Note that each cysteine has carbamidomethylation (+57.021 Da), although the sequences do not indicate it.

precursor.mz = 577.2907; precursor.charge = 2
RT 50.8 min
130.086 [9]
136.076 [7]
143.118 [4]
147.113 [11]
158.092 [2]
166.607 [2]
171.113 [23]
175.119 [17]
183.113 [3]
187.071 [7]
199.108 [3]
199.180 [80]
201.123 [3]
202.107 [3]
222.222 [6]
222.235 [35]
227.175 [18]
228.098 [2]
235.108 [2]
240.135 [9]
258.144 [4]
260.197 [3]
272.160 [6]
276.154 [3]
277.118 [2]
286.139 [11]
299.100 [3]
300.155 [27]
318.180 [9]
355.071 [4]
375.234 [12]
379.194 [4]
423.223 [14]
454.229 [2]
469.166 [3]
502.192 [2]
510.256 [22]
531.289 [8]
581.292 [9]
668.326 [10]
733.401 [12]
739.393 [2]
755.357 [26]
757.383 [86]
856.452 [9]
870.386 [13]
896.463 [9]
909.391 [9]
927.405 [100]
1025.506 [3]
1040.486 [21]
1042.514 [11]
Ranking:
1. LLGDSSASFEK (99%)
Mods: none | Mass error: +0.5 ppm | Bond coverage: 10 of 10 | Protein match: fumarate hydratase (KK1_006899, A0A151U4H2) | Species: Cajanus cajan | Observed mass: 1152.567 Da
Peak labels: 130.086 [y1-NH3], 143.118 [internal-LG-CO], 147.113 [y1], 171.113 [internal-LG], 199.180 [a2], 227.175 [b2], 235.108 [internal-SF], 258.144 [y2-H2O], 276.154 [y2], 277.118 [internal-FE], 286.139 [internal-LGD], 423.223 [y3], 510.256 [y4], 581.292 [y5], 668.326 [y6], 755.357 [y7], 870.386 [y8], 909.391 [y9-H2O], 927.405 [y9], 1040.486 [y10]

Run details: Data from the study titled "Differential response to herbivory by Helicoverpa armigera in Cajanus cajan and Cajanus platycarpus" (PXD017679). The sample derives from Cajanus cajan. Sample details: material: leaf. Protease used: trypsin. Data were collected on Q Exactive HF.